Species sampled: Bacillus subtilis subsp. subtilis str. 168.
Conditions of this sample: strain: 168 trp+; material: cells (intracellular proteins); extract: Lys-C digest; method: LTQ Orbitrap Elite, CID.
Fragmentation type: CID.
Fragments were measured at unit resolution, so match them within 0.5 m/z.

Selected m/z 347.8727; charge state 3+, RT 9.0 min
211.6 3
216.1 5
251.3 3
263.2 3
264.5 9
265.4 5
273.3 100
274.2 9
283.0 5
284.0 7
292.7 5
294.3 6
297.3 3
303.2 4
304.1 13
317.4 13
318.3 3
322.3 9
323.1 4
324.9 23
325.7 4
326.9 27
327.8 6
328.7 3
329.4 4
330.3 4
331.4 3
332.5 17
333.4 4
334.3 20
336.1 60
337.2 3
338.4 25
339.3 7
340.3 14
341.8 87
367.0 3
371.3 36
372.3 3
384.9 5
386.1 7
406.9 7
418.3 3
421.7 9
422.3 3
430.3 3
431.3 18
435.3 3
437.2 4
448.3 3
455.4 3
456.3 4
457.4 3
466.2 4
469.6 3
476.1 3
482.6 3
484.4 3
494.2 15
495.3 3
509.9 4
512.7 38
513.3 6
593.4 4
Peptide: QATPGGVVK[+57.0215]K (70%)
Matched peaks: 273.3 = a(3), 512.7 = y(4)-H2O or b(6), 371.3 = y(7) 2+, 431.3 = y(3), 332.5 = y(2), 455.4 = b(5)